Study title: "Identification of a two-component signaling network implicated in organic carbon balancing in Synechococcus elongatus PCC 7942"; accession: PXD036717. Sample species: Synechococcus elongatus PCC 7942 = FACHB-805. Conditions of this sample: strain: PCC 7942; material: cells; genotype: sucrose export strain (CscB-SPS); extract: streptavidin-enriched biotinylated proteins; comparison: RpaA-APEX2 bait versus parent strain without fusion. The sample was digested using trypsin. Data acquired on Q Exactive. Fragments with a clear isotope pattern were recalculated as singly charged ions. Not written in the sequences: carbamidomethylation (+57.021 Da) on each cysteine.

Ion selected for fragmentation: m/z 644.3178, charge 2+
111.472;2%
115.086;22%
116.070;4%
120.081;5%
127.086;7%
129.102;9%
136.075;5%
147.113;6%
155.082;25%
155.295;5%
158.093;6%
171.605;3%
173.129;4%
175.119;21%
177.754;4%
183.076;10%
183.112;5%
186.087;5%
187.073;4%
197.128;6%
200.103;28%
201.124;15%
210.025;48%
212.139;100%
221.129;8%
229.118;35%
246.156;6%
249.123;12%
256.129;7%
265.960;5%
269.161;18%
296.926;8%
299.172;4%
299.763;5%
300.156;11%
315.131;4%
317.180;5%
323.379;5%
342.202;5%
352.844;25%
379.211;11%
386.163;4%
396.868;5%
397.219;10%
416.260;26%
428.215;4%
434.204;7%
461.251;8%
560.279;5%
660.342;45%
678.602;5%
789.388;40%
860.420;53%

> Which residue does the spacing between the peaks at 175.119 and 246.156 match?
A residue mass of 71.037, that of alanine (A), matches the observed gap of 71.037.

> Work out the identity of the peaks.
y1 = 175.119; y2 = 246.156; y4 = 461.251; y6 = 660.342; y7 = 789.388; y8 = 860.420; b2 = 229.118; b3 = 300.156; b4 = 428.215; y1-NH3 = 158.093; a2 = 201.124; internal DAQ = 315.131

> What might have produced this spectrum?
LDAQAEAQSQAR
Assignment confidence: 0.99

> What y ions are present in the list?
y1, y2, y4, y6, y7 and y8.